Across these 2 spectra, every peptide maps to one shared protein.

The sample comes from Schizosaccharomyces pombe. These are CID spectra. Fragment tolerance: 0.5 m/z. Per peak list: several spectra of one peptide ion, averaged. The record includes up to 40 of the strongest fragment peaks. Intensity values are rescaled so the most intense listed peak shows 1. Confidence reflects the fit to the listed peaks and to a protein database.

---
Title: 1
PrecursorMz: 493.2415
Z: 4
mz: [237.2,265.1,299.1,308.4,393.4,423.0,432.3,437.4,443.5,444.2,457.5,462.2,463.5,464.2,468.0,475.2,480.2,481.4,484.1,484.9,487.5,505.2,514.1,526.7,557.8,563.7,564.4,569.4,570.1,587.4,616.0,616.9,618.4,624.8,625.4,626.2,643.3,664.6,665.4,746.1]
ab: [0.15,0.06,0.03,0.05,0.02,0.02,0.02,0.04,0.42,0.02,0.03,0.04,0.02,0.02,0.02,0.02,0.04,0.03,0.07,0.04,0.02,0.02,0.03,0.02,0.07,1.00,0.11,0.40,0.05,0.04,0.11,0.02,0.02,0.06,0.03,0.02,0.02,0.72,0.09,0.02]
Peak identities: 587.4 (y9++); 616.0 (y10++ +G); 664.6 (y11++ +P); 443.5 (y11+++); 569.4 (y14+++ +QSY); 265.1 (b2+ +TY); 480.2 (b4+ +QS); 643.3 (b5+ +Y); 462.2 (b4-H2O+); 237.2 (a2+)
Interpretation: TYQSYPGFYHSLHIEK
Match probability: 0.99

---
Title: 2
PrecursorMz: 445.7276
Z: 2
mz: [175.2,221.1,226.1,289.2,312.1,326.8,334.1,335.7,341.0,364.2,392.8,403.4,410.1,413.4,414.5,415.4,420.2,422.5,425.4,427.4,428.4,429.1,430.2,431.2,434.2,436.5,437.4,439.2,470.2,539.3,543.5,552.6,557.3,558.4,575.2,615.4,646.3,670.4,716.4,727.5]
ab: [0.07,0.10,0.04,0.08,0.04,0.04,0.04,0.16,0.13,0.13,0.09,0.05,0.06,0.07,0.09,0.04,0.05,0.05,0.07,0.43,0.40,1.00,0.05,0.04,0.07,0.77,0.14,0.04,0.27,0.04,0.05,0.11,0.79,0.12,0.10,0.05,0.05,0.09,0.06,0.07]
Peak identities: 175.2 (y1+ +R); 312.1 (y2+ +H); 413.4 (y3+ +T); 470.2 (y4+ +G); 557.3 (y5+ +S); 670.4 (y6+ +I); 335.7 (y6++); 727.5 (y7+ +G); 364.2 (y7++); 221.1 (b2+ +YG); 334.1 (b3+ +I); 716.4 (b7+); 539.3 (y5-H2O+); 436.5 (parent-H2O++); 558.4 (y5+ M+1)
Interpretation: YGISGTHR
Match probability: 0.99

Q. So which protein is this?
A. Putative monoglyceride lipase (mgl1, O94305).

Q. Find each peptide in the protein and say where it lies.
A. YGISGTHR (108-115), TYQSYPGFYHSLHIEK (240-255).

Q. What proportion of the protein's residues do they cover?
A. 24 of the 378 residues, or 6%.